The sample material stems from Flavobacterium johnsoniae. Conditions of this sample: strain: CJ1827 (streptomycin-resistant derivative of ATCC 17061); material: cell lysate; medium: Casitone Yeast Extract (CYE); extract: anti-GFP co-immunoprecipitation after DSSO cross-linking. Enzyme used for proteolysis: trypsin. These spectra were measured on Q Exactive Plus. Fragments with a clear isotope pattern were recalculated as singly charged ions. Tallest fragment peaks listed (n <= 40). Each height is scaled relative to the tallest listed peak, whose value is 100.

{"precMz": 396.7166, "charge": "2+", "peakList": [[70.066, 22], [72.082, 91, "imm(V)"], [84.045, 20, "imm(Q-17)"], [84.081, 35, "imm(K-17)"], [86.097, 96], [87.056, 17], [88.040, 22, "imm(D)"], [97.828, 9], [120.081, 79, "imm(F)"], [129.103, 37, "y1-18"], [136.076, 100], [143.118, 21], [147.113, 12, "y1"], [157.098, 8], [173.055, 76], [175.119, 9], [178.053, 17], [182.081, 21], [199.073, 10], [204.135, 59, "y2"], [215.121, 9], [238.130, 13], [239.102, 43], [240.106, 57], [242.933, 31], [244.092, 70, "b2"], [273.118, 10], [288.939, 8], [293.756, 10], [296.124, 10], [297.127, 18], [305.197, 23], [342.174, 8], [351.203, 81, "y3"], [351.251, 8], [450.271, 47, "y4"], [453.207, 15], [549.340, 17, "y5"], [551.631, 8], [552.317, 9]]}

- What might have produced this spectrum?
  QDVVFGK
Conf.: 0.99

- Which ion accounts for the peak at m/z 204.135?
  mz=204.135; ion=y2; description=the last 2 residues (GK), charge 1+

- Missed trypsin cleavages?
  No missed cleavages.